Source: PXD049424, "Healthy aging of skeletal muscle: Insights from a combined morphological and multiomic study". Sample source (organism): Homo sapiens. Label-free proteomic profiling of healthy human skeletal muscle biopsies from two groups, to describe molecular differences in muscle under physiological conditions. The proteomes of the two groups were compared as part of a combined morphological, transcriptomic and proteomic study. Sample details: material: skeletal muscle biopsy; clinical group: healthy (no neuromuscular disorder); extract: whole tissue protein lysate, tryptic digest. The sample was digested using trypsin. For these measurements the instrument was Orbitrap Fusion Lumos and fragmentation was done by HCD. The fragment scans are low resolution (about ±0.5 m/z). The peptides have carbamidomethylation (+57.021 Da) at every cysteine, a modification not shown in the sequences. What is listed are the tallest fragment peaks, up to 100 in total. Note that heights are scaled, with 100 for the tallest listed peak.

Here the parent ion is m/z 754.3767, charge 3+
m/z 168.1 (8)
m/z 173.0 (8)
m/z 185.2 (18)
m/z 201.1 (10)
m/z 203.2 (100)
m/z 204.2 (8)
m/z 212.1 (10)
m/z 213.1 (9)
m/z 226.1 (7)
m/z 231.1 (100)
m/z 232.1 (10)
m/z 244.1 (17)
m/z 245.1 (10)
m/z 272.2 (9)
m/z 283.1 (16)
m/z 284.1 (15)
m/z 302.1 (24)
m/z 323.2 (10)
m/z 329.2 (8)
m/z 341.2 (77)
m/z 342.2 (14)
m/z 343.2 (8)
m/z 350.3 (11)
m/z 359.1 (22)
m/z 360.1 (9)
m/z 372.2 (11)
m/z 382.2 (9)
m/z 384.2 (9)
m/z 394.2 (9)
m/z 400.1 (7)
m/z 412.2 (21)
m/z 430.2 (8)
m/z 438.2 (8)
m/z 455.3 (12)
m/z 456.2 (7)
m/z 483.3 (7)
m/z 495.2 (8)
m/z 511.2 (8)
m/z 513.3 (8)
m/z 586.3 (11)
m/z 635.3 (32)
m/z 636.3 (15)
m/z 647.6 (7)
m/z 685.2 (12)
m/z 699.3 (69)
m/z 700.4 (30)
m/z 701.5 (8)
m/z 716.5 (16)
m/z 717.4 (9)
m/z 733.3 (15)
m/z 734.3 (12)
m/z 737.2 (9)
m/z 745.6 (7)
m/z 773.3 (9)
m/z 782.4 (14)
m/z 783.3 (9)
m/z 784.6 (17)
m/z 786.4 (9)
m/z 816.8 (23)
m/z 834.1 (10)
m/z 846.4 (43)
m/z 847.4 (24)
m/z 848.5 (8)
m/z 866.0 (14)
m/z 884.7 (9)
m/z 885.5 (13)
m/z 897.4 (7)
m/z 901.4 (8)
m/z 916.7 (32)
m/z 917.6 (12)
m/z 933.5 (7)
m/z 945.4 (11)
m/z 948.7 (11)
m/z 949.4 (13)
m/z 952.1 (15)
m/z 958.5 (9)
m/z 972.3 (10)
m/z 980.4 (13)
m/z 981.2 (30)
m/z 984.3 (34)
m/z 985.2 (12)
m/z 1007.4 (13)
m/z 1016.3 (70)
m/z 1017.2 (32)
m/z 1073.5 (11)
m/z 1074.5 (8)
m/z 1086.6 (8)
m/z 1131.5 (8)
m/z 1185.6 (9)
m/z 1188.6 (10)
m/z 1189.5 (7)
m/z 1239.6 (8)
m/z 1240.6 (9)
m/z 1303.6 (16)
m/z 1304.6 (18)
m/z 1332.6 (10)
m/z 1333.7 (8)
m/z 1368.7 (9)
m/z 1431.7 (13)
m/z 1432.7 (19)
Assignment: TEAGATVTVKDDQVFPM(+15.99)NPPK
Chance of being right: 98%
Close rivals: none found
Monoisotopic mass: 2260.1045 Da | Source protein: Myosin-1 (MYH1, P12882) | Location: 64-84 | Species: Homo sapiens | Stretches of unproven order: T1-E2, V7-T8, D11-Q13, P16-M17, P20-K21
Identified fragments: 203.2: a2 | 231.1: b2 | 341.2: y3 | 1016.3: y19^2 | 699.3: y6 | 846.4: y7 | 916.7: y16^2 | 635.3: y17^3 | 700.4: y6 iso1 | 847.4: y7 iso1 | 302.1: b3 | 359.1: b4 | 244.1: y2 | 1303.6: y11 | 716.5: y12^2 | 952.1: y17^2 or b18-18^2 | 866.0: y15^2 | 782.4: b15^2 | 980.4: y18^2 | 1431.7: y12 | 455.3: y4 | 945.4: y8 | 1073.5: y9 or b11 | 350.3: y6^2 | 1188.6: y10 or b12 | 323.2: y3-18 | 958.5: b10 | 511.2: y13^3 | 430.2: b5 | 438.2: y4-17 | 226.1: y2-18